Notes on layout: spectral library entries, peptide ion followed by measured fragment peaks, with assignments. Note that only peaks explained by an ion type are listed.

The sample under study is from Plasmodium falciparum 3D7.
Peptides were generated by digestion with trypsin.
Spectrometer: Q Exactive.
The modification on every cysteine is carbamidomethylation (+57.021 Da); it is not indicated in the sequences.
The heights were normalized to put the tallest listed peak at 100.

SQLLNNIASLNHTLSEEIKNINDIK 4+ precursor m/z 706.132
129.102: 14 (y1-H2O+)
130.086: 2 (y1-NH3+)
147.113: 15 (y1+)
188.102: 2 (a2+)
199.072: 15 (b2-NH3+)
199.181: 12 (internal LL-CO)
200.140: 6 (internal LN-CO)
216.098: 100 (b2+)
227.177: 4 (internal LL)
228.134: 17 (internal LN)
229.093: 17 (internal NN)
242.186: 3 (y2-H2O+)
260.197: 42 (y2+)
329.182: 30 (b3+)
342.177: 24 (internal LNN)
413.216: 3 (internal NNIA)
455.258: 12 (internal LLNN)
479.292: 4 (y8++)
489.269: 3 (y4+)
716.392: 10 (y6+)
831.776: 7 (y22+++)
844.476: 4 (y7+)
884.456: 5 (y15++)
1011.526: 12 (y18-NH3++)
1020.043: 12 (y18++)
1076.584: 11 (y19++)
1968.026: 23 (y17+)
2039.078: 81 (y18+)
Confidence: high, 99%

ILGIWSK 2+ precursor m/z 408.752
129.103: 4 (y1-H2O+)
130.086: 1 (y1-NH3+)
143.119: 2 (internal LG-CO)
147.113: 7 (y1+)
159.091: 24 (W immonium)
171.113: 3 (internal LG)
199.181: 56 (a2+)
216.134: 4 (y2-H2O+)
227.176: 13 (b2+)
234.145: 22 (y2+)
274.120: 3 (internal WS)
284.195: 3 (b3+)
357.192: 3 (internal GIW)
420.224: 39 (y3+)
444.226: 5 (internal GIWS)
572.320: 4 (y5-H2O+)
590.329: 100 (y5+)
703.409: 48 (y6+)
Confidence: high, 99%

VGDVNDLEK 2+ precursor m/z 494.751
129.102: 44 (a2+)
130.086: 31 (y1-NH3+)
147.113: 44 (y1+)
157.097: 16 (b2+)
258.144: 12 (y2-H2O+)
272.123: 26 (b3+)
276.156: 4 (y2+)
329.144: 3 (internal DVN)
343.161: 4 (internal NDL)
343.198: 3 (a4+)
371.192: 5 (b4+)
389.240: 16 (y3+)
467.226: 5 (b5-H2O+)
504.269: 4 (y4+)
618.312: 22 (y5+)
717.381: 8 (y6+)
832.399: 26 (y7+)
889.426: 100 (y8+)
Confidence: high, 99%

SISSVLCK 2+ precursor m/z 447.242
129.102: 3 (y1-H2O+)
130.086: 1 (y1-NH3+)
147.113: 3 (y1+)
173.129: 100 (a2+)
175.072: 1 (internal SS)
201.123: 14 (b2+)
288.154: 2 (b3+)
289.133: 3 (y2-H2O+)
290.116: 1 (y2-NH3+)
307.143: 29 (y2+)
387.224: 5 (internal ISSV)
420.228: 17 (y3+)
606.327: 8 (y5+)
675.346: 2 (y6-H2O+)
693.360: 65 (y6+)
Confidence: high, 99%